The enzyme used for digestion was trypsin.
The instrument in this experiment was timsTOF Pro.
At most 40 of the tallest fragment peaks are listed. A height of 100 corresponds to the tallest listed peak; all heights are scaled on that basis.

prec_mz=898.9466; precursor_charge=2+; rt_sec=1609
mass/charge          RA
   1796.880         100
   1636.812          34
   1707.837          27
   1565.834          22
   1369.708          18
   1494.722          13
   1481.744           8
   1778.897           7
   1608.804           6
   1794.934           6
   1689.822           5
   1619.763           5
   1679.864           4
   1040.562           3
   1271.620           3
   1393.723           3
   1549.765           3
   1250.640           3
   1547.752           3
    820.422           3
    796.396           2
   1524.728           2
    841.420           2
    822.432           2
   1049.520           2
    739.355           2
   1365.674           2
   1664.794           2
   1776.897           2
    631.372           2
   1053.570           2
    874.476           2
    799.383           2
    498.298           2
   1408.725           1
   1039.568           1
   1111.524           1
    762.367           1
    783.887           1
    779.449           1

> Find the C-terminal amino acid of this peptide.
Alanine [A].

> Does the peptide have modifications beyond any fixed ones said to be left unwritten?
No, none to report.

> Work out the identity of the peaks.
- 739.355: b13-NH3 2+
- 779.449: b7
- 1039.568: b9
- 1250.640: b11
- 1271.620: y12
- 1365.674: b12
- 1481.744: y14
- 1494.722: b13
- 1547.752: b14-H2O
- 1608.804: a15
- 1619.763: b15-NH3
- 1636.812: b15
- 1689.822: b16-H2O
- 1707.837: b16
- 1796.880: precursor

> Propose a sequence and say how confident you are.
LSDPLPRPYPNDEAAAA
Est. probability: 0.99